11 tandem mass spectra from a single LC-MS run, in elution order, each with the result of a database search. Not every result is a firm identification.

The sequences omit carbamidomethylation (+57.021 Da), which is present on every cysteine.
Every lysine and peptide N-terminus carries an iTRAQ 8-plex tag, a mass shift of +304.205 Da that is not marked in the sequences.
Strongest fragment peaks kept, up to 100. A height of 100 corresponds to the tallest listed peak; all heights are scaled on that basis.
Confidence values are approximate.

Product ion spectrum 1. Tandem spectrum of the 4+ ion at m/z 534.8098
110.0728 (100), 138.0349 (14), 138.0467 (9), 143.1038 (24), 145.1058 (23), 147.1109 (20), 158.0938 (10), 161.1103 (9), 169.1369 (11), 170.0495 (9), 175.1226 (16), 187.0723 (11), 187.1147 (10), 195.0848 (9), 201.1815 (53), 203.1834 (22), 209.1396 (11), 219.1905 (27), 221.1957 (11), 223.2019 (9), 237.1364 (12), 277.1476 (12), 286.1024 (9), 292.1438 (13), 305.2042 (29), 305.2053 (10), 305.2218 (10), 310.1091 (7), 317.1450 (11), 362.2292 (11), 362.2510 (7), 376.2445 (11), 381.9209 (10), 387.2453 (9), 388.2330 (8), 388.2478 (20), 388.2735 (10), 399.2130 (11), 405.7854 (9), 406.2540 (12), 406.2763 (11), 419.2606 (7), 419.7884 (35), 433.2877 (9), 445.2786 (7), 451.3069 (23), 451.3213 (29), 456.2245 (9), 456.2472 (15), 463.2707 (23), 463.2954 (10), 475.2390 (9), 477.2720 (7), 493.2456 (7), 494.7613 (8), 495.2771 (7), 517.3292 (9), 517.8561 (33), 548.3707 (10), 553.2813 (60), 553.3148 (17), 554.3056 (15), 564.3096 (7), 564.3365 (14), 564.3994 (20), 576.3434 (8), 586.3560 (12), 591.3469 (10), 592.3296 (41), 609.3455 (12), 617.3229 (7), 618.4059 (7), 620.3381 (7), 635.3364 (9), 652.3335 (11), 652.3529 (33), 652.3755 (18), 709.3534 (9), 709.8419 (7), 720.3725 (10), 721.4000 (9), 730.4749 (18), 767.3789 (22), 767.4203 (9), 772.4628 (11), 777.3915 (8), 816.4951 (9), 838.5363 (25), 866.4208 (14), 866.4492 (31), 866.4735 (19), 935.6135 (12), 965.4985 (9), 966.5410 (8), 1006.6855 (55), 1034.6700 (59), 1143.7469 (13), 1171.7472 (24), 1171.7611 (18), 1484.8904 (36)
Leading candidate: TKPVHVVDVPGHSR [confident, 99%]
Mass error: -15.1 ppm
Peaks accounted for:
immonium H	110.0728
y1-NH3	158.0938
y5++	277.1476
y3	399.2130
b1	406.2540
b2++	419.7884
y4	456.2245
y5	553.2813
y11-H2O++	592.3296
y6-NH3	635.3364
y6	652.3529
y7	767.3789
y8	866.4492
b3	935.6135
y9	965.4985
a4	1006.6855
b4	1034.6700
a5	1143.7469
b5	1171.7472
b8	1484.8904

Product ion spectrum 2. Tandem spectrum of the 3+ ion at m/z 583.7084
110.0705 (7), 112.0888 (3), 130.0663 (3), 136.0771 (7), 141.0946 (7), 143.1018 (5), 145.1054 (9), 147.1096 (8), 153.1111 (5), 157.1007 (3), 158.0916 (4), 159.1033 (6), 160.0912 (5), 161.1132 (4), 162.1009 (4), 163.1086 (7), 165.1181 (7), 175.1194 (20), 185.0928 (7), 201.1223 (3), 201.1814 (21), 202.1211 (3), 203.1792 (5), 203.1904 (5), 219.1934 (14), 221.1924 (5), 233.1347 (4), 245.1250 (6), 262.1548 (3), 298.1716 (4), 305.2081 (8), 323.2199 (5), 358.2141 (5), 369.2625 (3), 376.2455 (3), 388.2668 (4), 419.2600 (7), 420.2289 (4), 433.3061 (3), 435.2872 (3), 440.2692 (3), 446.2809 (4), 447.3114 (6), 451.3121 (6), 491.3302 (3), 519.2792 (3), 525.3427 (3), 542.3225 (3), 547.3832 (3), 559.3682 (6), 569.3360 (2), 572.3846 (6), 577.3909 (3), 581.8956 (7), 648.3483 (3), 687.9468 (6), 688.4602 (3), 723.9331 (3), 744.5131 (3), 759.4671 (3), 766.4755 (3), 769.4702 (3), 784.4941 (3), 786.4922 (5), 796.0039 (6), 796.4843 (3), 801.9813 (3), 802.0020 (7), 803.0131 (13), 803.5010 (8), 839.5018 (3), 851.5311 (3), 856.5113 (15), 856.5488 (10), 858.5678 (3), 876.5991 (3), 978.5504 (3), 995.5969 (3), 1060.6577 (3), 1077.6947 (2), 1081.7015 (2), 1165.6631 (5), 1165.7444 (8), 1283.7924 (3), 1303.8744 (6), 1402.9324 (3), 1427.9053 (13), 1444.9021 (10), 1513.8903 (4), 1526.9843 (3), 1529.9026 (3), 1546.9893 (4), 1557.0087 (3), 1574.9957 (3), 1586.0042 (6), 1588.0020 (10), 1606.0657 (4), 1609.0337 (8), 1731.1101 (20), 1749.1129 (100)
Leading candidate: KRPSILALSR [confident, 99%]
Mass error: -12.1 ppm
Peaks accounted for:
y1-NH3	158.0916
y1	175.1194
y2-NH3	245.1250
y2	262.1548
y3-NH3	358.2141
b1++	369.2625
y4	446.2809
b2++	447.3114
y5-NH3	542.3225
b7++	687.9468
y7	759.4671
y8-NH3	839.5018
y8	856.5113
b2-NH3	876.5991
y9-NH3	995.5969
b4-NH3	1060.6577
b4	1077.6947
b6	1303.8744
b9-H2O	1557.0087
b9	1574.9957

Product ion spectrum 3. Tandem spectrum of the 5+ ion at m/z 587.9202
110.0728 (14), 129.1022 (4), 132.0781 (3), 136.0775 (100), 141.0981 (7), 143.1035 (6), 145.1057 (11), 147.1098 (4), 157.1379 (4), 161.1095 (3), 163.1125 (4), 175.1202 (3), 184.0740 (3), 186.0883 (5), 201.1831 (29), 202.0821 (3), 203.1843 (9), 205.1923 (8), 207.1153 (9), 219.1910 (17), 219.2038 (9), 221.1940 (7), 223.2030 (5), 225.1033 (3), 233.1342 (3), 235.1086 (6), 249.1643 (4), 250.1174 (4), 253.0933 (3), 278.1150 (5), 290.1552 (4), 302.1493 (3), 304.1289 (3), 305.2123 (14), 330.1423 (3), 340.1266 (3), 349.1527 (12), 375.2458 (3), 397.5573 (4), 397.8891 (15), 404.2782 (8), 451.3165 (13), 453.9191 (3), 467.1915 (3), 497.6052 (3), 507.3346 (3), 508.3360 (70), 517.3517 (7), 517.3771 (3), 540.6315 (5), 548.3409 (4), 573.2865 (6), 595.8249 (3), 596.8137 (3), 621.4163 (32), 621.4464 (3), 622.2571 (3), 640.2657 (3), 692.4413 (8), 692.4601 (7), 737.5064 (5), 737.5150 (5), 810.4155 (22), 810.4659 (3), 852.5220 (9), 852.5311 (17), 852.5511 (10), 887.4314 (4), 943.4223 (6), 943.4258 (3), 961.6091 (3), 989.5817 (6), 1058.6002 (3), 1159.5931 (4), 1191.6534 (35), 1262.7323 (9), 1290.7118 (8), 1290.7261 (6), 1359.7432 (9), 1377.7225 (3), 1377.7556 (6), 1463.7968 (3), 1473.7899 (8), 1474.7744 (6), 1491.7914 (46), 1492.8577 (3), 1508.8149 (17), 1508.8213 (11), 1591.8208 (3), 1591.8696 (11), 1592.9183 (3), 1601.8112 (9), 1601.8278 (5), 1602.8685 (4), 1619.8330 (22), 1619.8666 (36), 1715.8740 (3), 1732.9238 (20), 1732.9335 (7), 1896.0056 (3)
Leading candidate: KDHSDVSNQLYANYAIGK [confident, 99%]
Mass error: -10.9 ppm
Peaks accounted for:
immonium H	110.0728
immonium Y	136.0775
internal AN	186.0883
internal SN	202.0821
internal YA	235.1086
internal NY-CO	250.1174
internal DH	253.0933
internal NY	278.1150
tag ion	305.2123
internal SNQ	330.1423
internal DHS	340.1266
b5+++	397.8891
y1	451.3165
y2	508.3360
b9+++	540.6315
y3	621.4163
y4	692.4601
b1	737.5150
b2	852.5311
a3	961.6091
b3	989.5817
b4-H2O	1058.6002
b5	1191.6534
a6	1262.7323
b6	1290.7261
b7-H2O	1359.7432
b7	1377.7556
a8	1463.7968
b8-H2O	1473.7899
b8-NH3	1474.7744
b8	1491.7914
b9-H2O	1601.8278
b9	1619.8666
b10	1732.9335
b11	1896.0056

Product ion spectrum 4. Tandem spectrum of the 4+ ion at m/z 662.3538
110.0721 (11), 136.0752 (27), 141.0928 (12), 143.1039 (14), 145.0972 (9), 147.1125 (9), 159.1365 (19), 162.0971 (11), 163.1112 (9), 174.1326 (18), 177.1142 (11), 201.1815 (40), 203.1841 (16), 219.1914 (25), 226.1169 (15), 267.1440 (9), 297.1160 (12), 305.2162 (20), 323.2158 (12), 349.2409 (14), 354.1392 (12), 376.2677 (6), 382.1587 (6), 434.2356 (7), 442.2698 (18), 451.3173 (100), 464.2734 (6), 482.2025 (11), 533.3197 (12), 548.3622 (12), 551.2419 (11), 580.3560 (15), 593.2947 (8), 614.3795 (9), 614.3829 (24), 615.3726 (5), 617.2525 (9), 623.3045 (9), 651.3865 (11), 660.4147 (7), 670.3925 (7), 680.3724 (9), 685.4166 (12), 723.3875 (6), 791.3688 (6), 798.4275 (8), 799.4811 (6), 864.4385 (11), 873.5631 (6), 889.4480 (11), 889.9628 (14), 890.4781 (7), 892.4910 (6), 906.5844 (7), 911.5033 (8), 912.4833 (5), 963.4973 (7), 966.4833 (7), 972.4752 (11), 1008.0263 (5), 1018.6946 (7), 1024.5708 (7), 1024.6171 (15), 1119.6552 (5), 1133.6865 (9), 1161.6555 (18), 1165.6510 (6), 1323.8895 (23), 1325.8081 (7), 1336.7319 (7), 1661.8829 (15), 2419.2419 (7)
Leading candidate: HLDQLLHPQFEDPSAYK [confident, 98%]
Mass error: -7.6 ppm
Peaks accounted for:
immonium H	110.0721
immonium Y	136.0752
b1	442.2698
y1	451.3173
y2	614.3829
internal PQFED	617.2525
b3	670.3925
y3	685.4166
b4	798.4275
b12++	889.4480
b15-H2O++	1008.0263
b6	1024.6171
b7	1161.6555

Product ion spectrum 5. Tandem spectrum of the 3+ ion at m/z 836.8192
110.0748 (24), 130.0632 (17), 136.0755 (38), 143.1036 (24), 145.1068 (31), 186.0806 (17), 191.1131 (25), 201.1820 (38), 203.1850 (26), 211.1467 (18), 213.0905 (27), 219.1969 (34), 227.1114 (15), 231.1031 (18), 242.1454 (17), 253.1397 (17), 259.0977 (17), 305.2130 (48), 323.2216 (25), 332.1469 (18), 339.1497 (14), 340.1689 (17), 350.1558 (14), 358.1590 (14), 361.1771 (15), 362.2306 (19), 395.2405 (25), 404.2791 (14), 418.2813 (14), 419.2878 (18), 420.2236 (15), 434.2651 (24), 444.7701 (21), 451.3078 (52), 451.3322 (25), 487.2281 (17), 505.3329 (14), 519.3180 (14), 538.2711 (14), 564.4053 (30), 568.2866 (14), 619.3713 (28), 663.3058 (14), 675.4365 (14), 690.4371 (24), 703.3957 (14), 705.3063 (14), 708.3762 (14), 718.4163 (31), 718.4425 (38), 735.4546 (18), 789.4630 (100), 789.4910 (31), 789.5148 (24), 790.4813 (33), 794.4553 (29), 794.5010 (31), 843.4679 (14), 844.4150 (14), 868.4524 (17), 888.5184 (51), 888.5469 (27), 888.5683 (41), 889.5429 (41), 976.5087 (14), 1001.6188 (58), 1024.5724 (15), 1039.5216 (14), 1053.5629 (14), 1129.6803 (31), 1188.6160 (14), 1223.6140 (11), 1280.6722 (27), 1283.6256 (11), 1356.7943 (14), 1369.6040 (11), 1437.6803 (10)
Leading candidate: LSGGVAVIQVGAQTETELK [confident, 99%]
Mass error: -2.5 ppm
Peaks accounted for:
tag ion	305.2130
b2	505.3329
y2	564.4053
b4	619.3713
y3-H2O	675.4365
b5	718.4425
b6	789.4910
y4	794.5010
b7	888.5469
b8	1001.6188
y6	1024.5724
b9	1129.6803
b12	1356.7943

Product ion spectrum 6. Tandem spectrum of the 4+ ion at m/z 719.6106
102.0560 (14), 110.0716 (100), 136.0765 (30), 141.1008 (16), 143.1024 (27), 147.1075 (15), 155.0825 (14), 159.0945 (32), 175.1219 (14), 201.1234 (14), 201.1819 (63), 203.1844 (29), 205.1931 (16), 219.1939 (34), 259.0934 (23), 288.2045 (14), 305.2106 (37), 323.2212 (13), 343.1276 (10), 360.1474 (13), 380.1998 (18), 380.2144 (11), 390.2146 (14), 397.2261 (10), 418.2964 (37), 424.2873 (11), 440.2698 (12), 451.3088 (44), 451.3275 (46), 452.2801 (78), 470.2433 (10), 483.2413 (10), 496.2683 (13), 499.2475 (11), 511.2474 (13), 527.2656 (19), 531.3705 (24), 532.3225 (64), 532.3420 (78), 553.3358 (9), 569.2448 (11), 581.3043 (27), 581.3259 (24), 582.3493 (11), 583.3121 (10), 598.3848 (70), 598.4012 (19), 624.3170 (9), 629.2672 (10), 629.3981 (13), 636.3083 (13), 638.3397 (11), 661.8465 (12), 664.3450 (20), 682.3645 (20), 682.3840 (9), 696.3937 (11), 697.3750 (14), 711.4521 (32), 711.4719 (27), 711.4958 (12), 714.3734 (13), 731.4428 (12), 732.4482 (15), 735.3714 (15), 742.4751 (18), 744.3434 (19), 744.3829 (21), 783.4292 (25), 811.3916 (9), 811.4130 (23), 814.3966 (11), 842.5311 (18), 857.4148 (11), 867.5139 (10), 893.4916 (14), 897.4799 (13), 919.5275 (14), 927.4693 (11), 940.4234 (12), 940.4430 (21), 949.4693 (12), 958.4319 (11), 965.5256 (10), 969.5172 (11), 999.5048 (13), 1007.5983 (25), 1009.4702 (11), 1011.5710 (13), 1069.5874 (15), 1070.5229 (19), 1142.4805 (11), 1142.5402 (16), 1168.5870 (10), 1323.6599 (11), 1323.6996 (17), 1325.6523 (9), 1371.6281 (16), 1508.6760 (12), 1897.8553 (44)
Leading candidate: FETEESNGTAHFLEHMIFK [probable, 90%]
Mass error: -11.8 ppm
Peaks accounted for:
immonium E	102.0560
immonium H	110.0716
tag ion	305.2106
a1	424.2873
b1	452.2801
a2	553.3358
b2	581.3259
y2	598.3848
b3	682.3645
y3	711.4719
b4	811.4130
b5	940.4430
b6-H2O	1009.4702

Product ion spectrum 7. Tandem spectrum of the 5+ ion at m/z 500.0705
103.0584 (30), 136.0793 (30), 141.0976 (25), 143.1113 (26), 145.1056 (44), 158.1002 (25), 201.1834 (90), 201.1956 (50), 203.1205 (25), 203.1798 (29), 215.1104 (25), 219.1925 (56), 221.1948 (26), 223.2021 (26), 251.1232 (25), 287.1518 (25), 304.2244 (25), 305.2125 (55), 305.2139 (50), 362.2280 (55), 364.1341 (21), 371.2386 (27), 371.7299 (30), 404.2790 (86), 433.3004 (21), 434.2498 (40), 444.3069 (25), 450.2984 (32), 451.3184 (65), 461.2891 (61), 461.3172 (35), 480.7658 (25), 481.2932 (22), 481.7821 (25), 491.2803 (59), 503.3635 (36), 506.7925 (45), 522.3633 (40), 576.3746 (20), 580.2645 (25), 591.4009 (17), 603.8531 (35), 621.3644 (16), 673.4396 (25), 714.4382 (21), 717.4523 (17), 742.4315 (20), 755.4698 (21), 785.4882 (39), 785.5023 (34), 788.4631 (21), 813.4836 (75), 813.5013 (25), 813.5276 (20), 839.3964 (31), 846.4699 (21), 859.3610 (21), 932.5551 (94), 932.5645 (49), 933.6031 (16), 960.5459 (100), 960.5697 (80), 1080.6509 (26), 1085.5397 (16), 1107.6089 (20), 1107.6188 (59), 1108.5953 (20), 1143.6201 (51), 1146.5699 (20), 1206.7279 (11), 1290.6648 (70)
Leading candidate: RPPSAFFVFMEEFRK [confident, 99%]
Mass error: -17.9 ppm
Peaks accounted for:
tag ion	305.2125
b4++	371.7299
y1	451.3184
b1	461.3172
y5++	506.7925
b8++	603.8531
b5	813.4836
a6	932.5645
b6	960.5459
b7	1107.6188
y6	1143.6201
y7	1290.6648

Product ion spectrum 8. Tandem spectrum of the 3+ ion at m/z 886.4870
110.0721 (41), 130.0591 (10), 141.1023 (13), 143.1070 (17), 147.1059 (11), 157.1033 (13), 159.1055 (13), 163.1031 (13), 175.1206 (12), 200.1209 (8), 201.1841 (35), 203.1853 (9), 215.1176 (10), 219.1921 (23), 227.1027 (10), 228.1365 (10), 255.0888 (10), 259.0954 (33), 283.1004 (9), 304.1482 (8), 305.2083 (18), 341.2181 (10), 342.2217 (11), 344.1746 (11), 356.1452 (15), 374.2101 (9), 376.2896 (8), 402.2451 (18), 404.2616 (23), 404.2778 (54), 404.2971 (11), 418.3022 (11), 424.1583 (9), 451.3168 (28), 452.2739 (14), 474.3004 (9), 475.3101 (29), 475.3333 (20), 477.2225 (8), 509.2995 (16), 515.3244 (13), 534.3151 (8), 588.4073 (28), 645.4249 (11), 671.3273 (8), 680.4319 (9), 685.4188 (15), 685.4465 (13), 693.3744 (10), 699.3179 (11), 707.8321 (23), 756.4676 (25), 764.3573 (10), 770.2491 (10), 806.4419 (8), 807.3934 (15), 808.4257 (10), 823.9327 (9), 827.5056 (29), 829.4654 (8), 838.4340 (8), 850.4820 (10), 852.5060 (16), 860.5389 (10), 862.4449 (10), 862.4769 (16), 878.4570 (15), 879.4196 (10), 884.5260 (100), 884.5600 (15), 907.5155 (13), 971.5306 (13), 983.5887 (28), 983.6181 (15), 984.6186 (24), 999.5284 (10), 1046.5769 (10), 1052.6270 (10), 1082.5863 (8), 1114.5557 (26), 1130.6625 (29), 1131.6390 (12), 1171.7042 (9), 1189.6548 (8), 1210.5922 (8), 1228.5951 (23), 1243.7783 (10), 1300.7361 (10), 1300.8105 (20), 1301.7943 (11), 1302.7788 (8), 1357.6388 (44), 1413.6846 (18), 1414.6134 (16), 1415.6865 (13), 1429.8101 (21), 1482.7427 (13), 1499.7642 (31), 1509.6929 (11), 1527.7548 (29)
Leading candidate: VALGCGHDNEGLFVGAAGLLGLGR [probable, 90%]
Mass error: +12.4 ppm
Peaks accounted for:
immonium H	110.0721
y1	175.1206
y2-NH3	215.1176
tag ion	305.2083
internal GLLG	341.2181
a1	376.2896
y4	402.2451
b1	404.2778
internal GHDN	424.1583
b2	475.3101
y5	515.3244
b3	588.4073
b4	645.4249
y7	685.4188
b11-NH3++	699.3179
b11++	707.8321
y8	756.4676
y9	827.5056
b6	862.4769
y10	884.5260
a7	971.5306
y11	983.5887
b7	999.5284
b8	1114.5557
y12	1130.6625
b9-H2O	1210.5922
b9	1228.5951
b10	1357.6388
y15	1429.8101
b12	1527.7548

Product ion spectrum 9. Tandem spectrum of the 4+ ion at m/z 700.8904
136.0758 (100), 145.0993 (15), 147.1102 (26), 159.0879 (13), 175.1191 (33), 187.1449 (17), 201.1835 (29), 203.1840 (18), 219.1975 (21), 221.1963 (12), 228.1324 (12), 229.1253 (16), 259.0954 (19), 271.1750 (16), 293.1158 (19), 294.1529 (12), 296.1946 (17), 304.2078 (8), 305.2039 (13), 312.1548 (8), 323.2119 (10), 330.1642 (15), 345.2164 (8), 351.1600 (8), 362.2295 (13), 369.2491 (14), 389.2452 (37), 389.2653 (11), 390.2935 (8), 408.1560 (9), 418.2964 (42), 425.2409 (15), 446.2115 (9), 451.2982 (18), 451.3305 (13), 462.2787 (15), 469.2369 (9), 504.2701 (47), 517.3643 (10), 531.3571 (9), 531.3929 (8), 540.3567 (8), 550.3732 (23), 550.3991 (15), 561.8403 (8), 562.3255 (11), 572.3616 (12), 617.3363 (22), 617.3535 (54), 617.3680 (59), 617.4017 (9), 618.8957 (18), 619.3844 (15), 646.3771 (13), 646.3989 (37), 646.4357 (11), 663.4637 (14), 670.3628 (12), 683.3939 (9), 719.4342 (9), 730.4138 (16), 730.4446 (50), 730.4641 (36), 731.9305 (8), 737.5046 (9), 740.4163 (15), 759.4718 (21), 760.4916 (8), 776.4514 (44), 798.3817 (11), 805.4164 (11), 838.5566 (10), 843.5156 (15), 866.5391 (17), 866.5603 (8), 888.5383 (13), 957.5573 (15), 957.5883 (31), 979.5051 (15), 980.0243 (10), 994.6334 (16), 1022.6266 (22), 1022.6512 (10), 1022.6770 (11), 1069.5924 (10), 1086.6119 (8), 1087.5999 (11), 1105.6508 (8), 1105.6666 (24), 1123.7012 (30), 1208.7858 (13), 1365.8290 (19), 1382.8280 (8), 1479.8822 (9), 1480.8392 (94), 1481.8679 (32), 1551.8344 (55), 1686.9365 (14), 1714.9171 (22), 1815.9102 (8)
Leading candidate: KEGVTIEDAYENLILDTIR [confident, 99%]
Mass error: -5.5 ppm
Peaks accounted for:
immonium Y	136.0758
y1	175.1191
y2-NH3	271.1750
internal LDT-H2O	312.1548
internal LDT	330.1642
y3	389.2452
y4	504.2701
y5	617.3680
b6++	618.8957
y6	730.4446
b8-H2O++	731.9305
b1	737.5046
b9++	776.4514
a2	838.5566
y7	843.5156
b2	866.5603
y8	957.5573
b12++	979.5051
b4	1022.6512
y9-NH3	1069.5924
y9	1086.6119
b5-H2O	1105.6666
b5	1123.7012
b7	1365.8290
b8	1480.8392
b10	1714.9171

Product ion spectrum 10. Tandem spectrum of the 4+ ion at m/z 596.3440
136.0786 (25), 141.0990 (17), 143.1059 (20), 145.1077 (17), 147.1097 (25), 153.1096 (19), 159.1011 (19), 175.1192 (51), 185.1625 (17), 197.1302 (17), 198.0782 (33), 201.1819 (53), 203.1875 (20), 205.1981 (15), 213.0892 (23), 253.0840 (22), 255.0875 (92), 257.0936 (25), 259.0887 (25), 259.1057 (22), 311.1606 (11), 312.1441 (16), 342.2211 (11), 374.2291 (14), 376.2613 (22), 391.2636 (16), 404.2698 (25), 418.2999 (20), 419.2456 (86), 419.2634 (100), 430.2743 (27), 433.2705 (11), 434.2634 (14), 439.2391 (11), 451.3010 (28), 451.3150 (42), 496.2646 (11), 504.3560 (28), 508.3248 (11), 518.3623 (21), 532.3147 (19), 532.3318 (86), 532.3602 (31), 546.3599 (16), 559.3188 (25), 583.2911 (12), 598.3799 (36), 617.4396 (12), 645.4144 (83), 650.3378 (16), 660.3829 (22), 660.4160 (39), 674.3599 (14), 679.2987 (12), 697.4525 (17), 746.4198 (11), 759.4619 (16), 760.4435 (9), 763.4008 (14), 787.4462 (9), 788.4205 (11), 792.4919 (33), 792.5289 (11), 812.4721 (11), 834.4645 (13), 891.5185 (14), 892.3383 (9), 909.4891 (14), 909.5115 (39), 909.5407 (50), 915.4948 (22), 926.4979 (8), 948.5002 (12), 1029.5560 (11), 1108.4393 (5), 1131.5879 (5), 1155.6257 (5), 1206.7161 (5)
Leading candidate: NILNGTVFREPILCK [possible, 60%]; or NILNGTVFREPIICK [unlikely, 30%]
Peaks accounted for under the best match:
a1	391.2636
b1	419.2634
y1	451.3150
y6++	532.3147
b2	532.3318
a3	617.4396
b3	645.4144
b9++	660.3829
b4	759.4619
y11++	812.4721

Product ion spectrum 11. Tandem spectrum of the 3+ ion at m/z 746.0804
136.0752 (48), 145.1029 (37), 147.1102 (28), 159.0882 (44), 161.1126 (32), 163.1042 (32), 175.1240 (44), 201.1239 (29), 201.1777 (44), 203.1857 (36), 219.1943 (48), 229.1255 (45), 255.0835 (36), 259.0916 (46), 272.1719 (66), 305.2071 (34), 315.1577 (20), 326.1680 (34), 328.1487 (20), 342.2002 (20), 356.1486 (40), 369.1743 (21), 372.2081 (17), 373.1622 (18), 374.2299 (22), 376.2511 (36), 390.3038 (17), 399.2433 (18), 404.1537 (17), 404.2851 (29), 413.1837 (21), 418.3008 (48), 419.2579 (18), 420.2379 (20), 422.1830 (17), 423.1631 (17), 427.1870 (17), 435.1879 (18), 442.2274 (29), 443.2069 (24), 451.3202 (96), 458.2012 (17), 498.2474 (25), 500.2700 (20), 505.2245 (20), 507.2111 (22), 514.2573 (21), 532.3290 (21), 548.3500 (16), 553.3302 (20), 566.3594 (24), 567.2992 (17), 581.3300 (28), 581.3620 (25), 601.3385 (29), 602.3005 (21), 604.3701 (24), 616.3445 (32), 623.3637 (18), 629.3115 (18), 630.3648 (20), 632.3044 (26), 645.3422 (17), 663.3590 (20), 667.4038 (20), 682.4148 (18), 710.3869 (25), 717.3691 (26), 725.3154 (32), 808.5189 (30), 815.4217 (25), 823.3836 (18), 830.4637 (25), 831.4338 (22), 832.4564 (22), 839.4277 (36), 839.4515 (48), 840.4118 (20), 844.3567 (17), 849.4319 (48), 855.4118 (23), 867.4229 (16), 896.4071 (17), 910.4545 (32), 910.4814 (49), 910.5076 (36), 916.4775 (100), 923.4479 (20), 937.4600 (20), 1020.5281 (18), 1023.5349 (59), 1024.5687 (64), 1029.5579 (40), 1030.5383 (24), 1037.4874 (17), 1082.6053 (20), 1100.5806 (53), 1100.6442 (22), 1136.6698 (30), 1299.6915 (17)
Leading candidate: LYEEALIAITVDESLPR [confident, 98%]
Mass error: -5.0 ppm; Source protein: Ubiquitin thioesterase OTU (Ahy_B02g061017, A0A445AJV3); Protein's organism: Arachis hypogaea
Peaks accounted for:
immonium Y	136.0752
y2	272.1719
a1	390.3038
b1	418.3008
b2	581.3620
y5	601.3385
a3	682.4148
y7	815.4217
b4	839.4515
b5	910.4814
y8	916.4775
y9	1029.5579
y10-H2O	1082.6053
y10	1100.5806
b7	1136.6698

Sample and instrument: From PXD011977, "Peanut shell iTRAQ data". The origin of the sample is Arachis hypogaea. The sample: run type: fraction series; material: shell; extract: high-pH reversed-phase peptide fraction; itraq channels: mixed treatment conditions. Cleaved with trypsin. Measured on TripleTOF 5600.